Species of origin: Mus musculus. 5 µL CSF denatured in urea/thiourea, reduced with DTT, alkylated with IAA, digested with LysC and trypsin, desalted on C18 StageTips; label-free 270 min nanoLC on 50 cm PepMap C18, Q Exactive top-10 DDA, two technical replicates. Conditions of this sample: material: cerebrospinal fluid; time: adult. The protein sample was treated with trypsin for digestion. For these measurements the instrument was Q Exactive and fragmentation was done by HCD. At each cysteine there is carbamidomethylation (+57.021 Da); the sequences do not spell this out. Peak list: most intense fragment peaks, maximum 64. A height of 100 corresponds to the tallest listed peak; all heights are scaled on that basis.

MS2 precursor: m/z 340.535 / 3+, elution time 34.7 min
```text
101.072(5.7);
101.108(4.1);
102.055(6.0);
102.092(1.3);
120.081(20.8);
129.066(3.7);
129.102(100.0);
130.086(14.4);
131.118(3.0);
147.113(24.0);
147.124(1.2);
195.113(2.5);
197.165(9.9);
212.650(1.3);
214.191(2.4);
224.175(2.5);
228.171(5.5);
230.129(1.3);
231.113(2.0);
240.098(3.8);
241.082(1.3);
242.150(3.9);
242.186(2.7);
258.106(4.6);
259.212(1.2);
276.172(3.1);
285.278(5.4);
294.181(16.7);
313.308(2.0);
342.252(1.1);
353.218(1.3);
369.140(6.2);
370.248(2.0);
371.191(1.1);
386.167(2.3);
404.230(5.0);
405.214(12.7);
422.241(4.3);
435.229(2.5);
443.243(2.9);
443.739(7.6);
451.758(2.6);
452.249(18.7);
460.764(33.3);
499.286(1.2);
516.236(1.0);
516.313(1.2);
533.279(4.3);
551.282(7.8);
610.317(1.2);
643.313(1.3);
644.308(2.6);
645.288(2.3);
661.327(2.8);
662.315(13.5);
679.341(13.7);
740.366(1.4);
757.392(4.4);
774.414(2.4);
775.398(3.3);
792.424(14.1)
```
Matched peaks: 147.11 -> y1; 294.18 -> y2; 422.24 -> y3; 551.28 -> y4; 679.34 -> y5; 792.42 -> y6; 460.76 -> y7 2+; 228.17 -> b2; 129.10 -> y1-H2O; 130.09 -> y1-NH3; 276.17 -> y2-H2O; 404.23 -> y3-H2O; 405.21 -> y3-NH3; 661.33 -> y5-H2O; 662.32 -> y5-NH3; 774.41 -> y6-H2O; 775.40 -> y6-NH3; 451.76 -> y7-H2O 2+; 452.25 -> y7-NH3 2+; 214.19 -> KI-CO internal; 242.15 -> IQ internal; 242.19 -> KI internal; 370.25 -> KIQ internal; 371.19 -> IQE internal; 386.17 -> QEQ internal; 499.29 -> KIQE internal; 101.07 -> imm Q; 101.11 -> imm K; 102.06 -> imm E; 120.08 -> imm F
Top candidate: VKIQEQFK
Probability correct: 99%
Lower-ranked matches: none
Molecular formula: C47H78N12O13
Matched intensity: 80%
Backbone bonds with an ion: 7 of 7
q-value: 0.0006
Order not shown by the fragments: none